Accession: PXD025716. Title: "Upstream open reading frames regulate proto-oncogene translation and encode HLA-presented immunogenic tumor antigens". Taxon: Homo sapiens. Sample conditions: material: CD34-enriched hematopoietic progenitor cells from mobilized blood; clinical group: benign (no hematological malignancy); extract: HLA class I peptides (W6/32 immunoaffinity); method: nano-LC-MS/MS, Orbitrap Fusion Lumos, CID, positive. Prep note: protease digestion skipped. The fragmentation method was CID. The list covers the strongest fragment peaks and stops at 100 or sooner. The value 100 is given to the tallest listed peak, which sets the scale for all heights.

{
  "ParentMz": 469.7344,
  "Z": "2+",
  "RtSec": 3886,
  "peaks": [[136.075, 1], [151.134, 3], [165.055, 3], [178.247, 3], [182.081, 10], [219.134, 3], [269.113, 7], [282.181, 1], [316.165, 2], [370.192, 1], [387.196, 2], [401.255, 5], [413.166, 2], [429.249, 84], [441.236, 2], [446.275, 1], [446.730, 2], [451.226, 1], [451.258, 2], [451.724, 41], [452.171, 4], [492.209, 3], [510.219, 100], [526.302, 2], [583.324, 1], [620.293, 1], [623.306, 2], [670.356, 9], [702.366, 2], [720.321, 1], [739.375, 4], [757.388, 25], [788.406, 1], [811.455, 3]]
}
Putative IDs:
1. FPALPGSSY - firm, 99%
Chemical formula: C45H63N9O13
Monoisotopic mass: 937.4545 Da
Source protein: CCR4-NOT transcription complex subunit 2 (CNOT2, Q9NZN8)
Location: 280-288
Residues the ladder does not order: F1-A3
Explained peaks: y1 +Y at 182.08 | y2 +S at 269.11 | y4 +GS at 413.17 | y5 +P at 510.22 | y6 +L at 623.31 | b3 +FPA at 316.17 | b4 +L at 429.25 | b5 +P at 526.30 | b6 +G at 583.32 | b7 +S at 670.36 | b8 +S at 757.39 | y5-H2O at 492.21 | b8-H2O at 739.38 | a4 at 401.26 | internal PAL at 282.18 | imm. Y at 136.08